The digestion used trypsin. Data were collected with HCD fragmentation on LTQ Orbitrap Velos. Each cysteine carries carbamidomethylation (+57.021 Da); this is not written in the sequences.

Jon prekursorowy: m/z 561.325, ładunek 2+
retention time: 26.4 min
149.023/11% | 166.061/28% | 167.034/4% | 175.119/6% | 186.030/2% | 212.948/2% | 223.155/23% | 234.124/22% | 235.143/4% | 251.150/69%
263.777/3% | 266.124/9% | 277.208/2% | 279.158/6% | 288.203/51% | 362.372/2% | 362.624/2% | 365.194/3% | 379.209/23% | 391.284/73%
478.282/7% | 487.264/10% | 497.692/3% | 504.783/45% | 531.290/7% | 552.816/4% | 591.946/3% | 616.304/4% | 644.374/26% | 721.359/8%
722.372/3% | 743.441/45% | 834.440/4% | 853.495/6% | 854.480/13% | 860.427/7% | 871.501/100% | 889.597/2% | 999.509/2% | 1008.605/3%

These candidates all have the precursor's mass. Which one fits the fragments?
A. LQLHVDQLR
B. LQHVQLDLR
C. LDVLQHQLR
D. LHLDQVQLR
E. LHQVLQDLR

Candidate E. Matched fragment ions of the b and y series: 5 for A, 8 for B, 4 for C, 6 for D and 11 for E.

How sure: 0.99
Fragment annotation:
175.119,y(1)
223.155,a(2)
251.150,b(2)
266.124,internal-HQ
288.203,y(2)
365.194,internal-HQV
379.209,b(3)
478.282,b(4)
504.783,y(8)^2
531.290,y(4)
552.816,precursor-17^2
644.374,y(5)
743.441,y(6)
834.440,b(7)
853.495,y(7)-18
854.480,y(7)-17
871.501,y(7)